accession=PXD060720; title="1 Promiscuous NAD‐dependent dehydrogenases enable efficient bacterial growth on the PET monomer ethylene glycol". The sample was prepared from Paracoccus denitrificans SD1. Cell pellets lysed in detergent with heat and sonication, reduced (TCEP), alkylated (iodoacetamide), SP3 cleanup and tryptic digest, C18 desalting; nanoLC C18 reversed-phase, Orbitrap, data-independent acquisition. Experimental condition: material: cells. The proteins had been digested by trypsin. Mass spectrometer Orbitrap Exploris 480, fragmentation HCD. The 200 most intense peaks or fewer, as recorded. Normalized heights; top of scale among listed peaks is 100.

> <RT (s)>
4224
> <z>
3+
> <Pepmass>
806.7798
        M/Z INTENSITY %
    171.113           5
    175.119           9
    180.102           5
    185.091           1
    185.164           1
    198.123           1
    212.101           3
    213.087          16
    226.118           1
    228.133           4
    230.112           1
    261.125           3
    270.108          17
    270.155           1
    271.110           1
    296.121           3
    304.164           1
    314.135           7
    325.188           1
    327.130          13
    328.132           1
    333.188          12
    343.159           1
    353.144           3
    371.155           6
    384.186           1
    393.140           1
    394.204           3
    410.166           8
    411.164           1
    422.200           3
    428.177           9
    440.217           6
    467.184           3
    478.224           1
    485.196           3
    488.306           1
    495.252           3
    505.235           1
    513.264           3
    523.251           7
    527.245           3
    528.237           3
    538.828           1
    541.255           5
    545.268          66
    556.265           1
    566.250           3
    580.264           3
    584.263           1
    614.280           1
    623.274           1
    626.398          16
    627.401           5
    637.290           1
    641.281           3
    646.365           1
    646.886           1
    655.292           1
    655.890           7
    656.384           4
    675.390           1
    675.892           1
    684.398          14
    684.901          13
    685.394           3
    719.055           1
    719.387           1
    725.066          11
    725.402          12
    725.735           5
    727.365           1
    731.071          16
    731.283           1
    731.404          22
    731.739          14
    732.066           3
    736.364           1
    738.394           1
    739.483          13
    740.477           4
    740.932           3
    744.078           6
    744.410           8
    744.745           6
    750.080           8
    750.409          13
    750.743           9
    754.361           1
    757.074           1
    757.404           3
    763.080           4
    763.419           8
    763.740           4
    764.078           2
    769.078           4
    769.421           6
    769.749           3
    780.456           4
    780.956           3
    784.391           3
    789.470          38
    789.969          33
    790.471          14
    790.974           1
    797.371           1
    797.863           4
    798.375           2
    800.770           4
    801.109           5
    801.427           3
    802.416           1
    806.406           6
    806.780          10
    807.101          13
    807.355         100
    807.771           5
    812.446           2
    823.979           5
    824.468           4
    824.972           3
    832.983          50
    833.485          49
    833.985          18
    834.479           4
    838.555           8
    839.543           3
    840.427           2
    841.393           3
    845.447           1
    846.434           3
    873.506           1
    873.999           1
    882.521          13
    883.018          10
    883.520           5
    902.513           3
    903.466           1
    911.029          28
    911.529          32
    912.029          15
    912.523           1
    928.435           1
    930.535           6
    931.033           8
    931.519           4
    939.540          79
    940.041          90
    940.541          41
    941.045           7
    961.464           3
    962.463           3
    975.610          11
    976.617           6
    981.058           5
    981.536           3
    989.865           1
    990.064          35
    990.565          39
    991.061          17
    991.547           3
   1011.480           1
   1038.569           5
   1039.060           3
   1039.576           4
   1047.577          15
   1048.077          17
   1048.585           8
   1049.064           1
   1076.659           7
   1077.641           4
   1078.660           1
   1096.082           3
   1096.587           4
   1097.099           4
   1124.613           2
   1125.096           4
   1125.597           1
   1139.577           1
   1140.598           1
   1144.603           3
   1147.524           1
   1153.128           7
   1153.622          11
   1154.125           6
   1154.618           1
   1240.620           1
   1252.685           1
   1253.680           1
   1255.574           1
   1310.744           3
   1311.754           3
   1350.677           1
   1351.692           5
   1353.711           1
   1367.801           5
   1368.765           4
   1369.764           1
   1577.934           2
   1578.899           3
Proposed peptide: IGGPDTGGVSPIGPHTHVLPQLLR
Match probability: 99%
Lower-ranked matches: none
Mods: none; Chemical formula: C108H176N32O31; Error: -0.1 ppm; Share of listed intensity explained: 70%; Cleavages seen: 19 of 23; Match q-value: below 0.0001; Protein match: Uncharacterized protein (Pden_1366, A1B1S3); Observed mass: 2417.318 Da; Order taken from the database: P14-H15, P20-L23
Fragment assignments: 171.113 -> b_2 | 175.119 -> y_1 | 185.091 -> internal SP | 198.123 -> internal PQ-CO | 212.101 -> internal GGP | 213.087 -> internal PD | 226.118 -> internal PQ | 228.133 -> b_3 | 270.108 -> internal GPD | 271.110 -> internal GPD isotope | 314.135 -> internal PDT | 325.188 -> b_4 | 327.130 -> internal GGPD | 328.132 -> internal GGPD isotope | 371.155 -> internal GPDT | 422.200 -> b_5-H2O | 428.177 -> internal PDTGG | 440.217 -> b_5 | 488.306 -> y_8++ | 513.264 -> a_6 | 523.251 -> b_6-H2O | 527.245 -> internal PDTGGV | 538.828 -> y_9++ | 541.255 -> b_6 | 580.264 -> b_7-H2O | 626.398 -> y_5 | 627.401 -> y_5 isotope | 637.290 -> b_8-H2O | 646.886 -> y_11-H2O++ | 655.890 -> y_11++ | 675.390 -> y_12-H2O++ | 675.892 -> y_12-NH3++ | 684.398 -> y_12++ | 684.901 -> y_12++ isotope | 731.071 -> y_21+++ | 731.404 -> y_21+++ isotope | 731.739 -> y_21+++ 2nd isotope | 736.364 -> b_9-H2O | 739.483 -> y_6 | 740.932 -> y_13++ | 750.080 -> y_22+++ | 750.409 -> y_22+++ isotope | 750.743 -> y_22+++ 2nd isotope | 780.456 -> y_14-H2O++ | 780.956 -> y_14-H2O++ isotope | 789.470 -> y_14++ | 789.969 -> y_14++ isotope | 790.471 -> y_14++ 2nd isotope | 790.974 -> y_14++ 3rd isotope | 800.770 -> parent-H2O+++ | 801.109 -> parent-H2O+++ isotope | 806.780 -> parent+++ | 823.979 -> y_15-H2O++ | 824.468 -> y_15-NH3++ | 824.972 -> y_15-NH3++ isotope | 832.983 -> y_15++ | 833.485 -> y_15++ isotope | 833.985 -> y_15++ 2nd isotope | 834.479 -> y_15++ 3rd isotope | 838.555 -> y_7 | 840.427 -> b_18++ | 841.393 -> b_10 | 873.506 -> y_16-H2O++ | 882.521 -> y_16++ | 883.018 -> y_16++ isotope | 883.520 -> y_16++ 2nd isotope | 902.513 -> y_17-NH3++ | 911.029 -> y_17++ | 911.529 -> y_17++ isotope | 912.029 -> y_17++ 2nd isotope | 912.523 -> y_17++ 3rd isotope | 930.535 -> y_18-H2O++ | 931.033 -> y_18-NH3++ | 939.540 -> y_18++ | 940.041 -> y_18++ isotope | 940.541 -> y_18++ 2nd isotope | 941.045 -> y_18++ 3rd isotope | 975.610 -> y_8 | 976.617 -> y_8 isotope | 981.058 -> y_19-H2O++ | 981.536 -> y_19-NH3++ | 990.064 -> y_19++ | 990.565 -> y_19++ isotope | 991.061 -> y_19++ 2nd isotope | 1038.569 -> y_20-H2O++ | 1047.577 -> y_20++ | 1048.077 -> y_20++ isotope | 1048.585 -> y_20++ 2nd isotope | 1076.659 -> y_9 | 1124.613 -> y_22++ | 1144.603 -> y_23-NH3++ | 1153.128 -> y_23++ | 1153.622 -> y_23++ isotope | 1154.125 -> y_23++ 2nd isotope | 1154.618 -> y_23++ 3rd isotope | 1367.801 -> y_12 | 1577.934 -> y_14